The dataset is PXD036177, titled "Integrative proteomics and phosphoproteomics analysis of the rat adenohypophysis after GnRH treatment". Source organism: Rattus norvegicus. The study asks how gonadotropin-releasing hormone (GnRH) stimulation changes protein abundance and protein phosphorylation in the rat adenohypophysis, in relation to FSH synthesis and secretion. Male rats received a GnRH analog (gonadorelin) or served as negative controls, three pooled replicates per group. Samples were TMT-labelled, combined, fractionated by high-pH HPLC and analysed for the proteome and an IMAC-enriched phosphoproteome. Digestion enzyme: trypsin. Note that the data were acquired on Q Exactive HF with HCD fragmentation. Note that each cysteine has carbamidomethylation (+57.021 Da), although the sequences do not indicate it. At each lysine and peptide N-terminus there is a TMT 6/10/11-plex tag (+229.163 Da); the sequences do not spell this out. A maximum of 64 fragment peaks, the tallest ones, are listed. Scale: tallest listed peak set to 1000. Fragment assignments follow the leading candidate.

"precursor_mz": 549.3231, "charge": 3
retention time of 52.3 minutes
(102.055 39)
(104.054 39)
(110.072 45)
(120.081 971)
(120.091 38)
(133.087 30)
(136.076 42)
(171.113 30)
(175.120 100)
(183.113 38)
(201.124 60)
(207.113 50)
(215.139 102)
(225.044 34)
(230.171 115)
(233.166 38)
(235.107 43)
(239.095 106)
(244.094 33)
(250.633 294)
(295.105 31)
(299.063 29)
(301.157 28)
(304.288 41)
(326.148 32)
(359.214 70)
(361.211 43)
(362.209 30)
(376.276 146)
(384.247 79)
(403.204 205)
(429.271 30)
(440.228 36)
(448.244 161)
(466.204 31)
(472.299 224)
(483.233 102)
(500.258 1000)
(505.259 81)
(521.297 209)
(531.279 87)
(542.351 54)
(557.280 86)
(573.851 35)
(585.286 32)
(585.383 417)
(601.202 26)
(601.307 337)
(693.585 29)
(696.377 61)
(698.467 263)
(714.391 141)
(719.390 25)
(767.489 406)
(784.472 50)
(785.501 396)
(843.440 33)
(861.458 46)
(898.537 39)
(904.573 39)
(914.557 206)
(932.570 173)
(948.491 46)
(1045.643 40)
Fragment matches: {"immonium E": 102.055, "immonium F": 120.081, "y1": 175.120, "internal LS-H2O": 183.113, "internal LS": 201.124, "internal SF-CO": 207.113, "internal LT": 215.139, "whole tag": 230.171, "internal SF": 235.107, "y5(2+)": 250.633, "y6(2+)": 301.157, "internal PGGN": 326.148, "b1": 359.214, "internal FLT": 362.209, "y4": 403.204, "b2": 472.299, "y5-NH3": 483.233, "y5": 500.258, "b3": 585.383, "y6": 601.307, "y7-H2O": 696.377, "b4": 698.467, "y7": 714.391, "b5-H2O": 767.489, "b5": 785.501, "y8": 861.458, "a6": 904.573, "b6-H2O": 914.557, "b6": 932.570, "y9": 948.491, "b7": 1045.643}
Shortlist:
  EILLSFLTPGGNR: almost certain
PTMs: only the fixed ones
Calculated mass: 1644.9402 Da
Mass error: +4.4 ppm
Matched intensity: 77%
Bonds covered: 10 of 12
Protein's organism: Rattus norvegicus
Observed mass: 1644.947 Da
Stretches of unproven order: G10-N12